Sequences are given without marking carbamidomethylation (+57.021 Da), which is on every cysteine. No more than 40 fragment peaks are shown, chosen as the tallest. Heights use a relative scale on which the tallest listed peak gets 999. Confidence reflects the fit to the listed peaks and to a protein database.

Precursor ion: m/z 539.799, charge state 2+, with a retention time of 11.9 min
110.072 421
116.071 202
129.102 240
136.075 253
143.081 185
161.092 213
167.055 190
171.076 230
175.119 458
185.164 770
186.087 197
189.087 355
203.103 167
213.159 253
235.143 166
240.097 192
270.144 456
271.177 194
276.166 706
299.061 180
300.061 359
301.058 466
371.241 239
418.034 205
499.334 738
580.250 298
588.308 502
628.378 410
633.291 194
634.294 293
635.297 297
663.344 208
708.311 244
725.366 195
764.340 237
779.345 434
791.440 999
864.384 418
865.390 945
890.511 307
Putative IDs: {"STVYEPVRK": "very high"}
Modifications: none; Elemental formula: C48H79N13O15; Monoisotopic mass: 1077.5819 Da; Matched intensity: 30%; Bond coverage: 4 of 8; Neutral mass: 1077.583 Da; Peptide ends: one end was not made by the enzyme; Residues whose order the peaks leave open: S1-T2, P6-K9
Ions assigned: 129.102 is y1-H2O | 136.075 is immonium Y | 161.092 is a2 | 171.076 is b2-H2O | 189.087 is b2 | 270.144 is b3-H2O | 499.334 is y4 | 628.378 is y5 | 791.440 is y6 | 890.511 is y7

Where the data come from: Proteolysis: trypsin. The measurements used Q Exactive as the mass spectrometer and HCD for fragmentation.